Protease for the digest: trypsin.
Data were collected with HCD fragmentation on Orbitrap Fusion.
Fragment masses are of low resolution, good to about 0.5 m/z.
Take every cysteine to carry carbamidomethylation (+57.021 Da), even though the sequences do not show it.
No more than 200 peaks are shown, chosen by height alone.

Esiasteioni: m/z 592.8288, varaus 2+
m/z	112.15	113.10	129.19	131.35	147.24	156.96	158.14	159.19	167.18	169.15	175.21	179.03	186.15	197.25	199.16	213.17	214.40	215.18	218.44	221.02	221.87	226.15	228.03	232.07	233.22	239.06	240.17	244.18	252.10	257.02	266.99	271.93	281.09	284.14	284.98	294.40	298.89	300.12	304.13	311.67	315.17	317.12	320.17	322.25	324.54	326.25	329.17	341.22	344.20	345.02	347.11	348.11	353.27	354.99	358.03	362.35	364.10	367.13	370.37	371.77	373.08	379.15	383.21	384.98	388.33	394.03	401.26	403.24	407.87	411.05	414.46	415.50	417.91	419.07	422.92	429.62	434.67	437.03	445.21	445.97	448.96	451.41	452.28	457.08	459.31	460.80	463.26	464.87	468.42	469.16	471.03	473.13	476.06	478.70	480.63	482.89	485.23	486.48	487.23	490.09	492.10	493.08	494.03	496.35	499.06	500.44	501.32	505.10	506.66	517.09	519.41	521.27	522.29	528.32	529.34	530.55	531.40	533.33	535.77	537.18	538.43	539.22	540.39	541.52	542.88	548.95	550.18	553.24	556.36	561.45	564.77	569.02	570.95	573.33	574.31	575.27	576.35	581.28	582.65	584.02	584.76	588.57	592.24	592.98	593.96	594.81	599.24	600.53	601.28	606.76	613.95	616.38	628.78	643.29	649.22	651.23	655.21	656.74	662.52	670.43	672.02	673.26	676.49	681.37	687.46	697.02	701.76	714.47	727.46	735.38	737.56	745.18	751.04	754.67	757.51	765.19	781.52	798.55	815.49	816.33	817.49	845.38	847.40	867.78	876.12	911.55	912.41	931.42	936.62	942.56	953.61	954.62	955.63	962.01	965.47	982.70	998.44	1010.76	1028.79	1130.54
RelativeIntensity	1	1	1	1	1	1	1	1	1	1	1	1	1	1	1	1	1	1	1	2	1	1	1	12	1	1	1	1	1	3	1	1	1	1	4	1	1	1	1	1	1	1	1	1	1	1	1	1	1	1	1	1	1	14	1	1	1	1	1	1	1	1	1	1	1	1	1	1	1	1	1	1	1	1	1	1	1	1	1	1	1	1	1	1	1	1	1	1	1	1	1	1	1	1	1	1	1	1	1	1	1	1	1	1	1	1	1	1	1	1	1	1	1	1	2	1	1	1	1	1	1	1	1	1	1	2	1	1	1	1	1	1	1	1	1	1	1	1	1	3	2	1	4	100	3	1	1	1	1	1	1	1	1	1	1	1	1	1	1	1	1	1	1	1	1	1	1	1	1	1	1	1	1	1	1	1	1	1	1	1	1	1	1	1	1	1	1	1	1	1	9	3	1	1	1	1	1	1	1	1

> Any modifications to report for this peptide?
No, nothing to report.

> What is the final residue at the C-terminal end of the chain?
R, arginine.

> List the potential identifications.
NAALQALRDGR (0.99)

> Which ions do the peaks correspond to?
y2: 232.07
b9: 953.61
b3: 257.02
precursor-H2O²⁺: 584.02
b9 iso1: 954.62
precursor-NH3²⁺: 584.76
y7-NH3: 798.55
b2: 186.15
y9²⁺: 500.44
y6-NH3: 670.43
y1: 175.21
y5: 616.38
y3: 347.11
y7: 815.49

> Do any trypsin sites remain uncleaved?
It contains 1, located after R8.

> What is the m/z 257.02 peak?
What appears at m/z 257.02 is b3, namely the first 3 residues (NAA), charge 1+.

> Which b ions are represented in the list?
b2, b3 and b9.

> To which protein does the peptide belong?
Putative ATP-independent RNA helicase, DEAD/DEAH-box family protein (TK0001_0872, A0A2N9AJF3), residues 282 to 292; it is shared, with other genes numbering 1.